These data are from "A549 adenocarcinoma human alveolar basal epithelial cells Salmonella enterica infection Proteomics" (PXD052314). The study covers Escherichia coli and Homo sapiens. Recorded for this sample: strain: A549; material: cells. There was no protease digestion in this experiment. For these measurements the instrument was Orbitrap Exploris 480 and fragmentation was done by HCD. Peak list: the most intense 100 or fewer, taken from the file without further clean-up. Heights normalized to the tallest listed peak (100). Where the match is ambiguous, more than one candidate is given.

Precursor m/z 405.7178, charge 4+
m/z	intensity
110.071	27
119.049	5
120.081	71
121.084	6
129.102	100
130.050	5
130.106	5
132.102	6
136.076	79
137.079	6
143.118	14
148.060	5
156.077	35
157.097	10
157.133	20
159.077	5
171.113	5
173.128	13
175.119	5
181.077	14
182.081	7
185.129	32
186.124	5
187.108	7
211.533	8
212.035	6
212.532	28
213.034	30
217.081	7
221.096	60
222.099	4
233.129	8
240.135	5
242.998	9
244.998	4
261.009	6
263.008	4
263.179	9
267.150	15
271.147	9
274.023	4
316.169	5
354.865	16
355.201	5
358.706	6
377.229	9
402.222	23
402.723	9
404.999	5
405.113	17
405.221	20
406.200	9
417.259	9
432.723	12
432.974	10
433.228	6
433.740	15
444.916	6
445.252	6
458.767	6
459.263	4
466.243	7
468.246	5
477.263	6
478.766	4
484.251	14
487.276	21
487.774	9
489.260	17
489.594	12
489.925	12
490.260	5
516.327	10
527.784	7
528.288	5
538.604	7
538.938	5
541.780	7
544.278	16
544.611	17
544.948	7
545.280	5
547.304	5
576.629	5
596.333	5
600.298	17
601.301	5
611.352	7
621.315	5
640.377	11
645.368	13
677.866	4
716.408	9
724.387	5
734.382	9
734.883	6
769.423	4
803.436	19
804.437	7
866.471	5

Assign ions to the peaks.
y1 +R at 175.119, y3 +KN at 417.259, y4 +V at 516.327, y5 +E at 645.368, y6 +A at 716.408, y6(2+) at 358.706, y7 +S at 803.436, y7(2+) at 402.222, y8(2+) +L at 458.767, y9(2+) +G at 487.276, b5 at 484.251, y9-NH3(2+) at 478.766, b5-H2O at 466.243, immonium Y at 136.076, immonium Y 13C at 137.079, y7(2+) 13C at 402.723, y9(2+) 13C at 487.774, y7 13C at 804.437

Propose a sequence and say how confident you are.
NKGPSYGLSAEVKNR (99%)

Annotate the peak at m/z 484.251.
Identity of m/z 484.251: b5 - the first 5 residues (NKGPS), charge 1+.

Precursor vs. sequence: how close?
The deviation from the calculated m/z of 405.7180 is -0.4 ppm.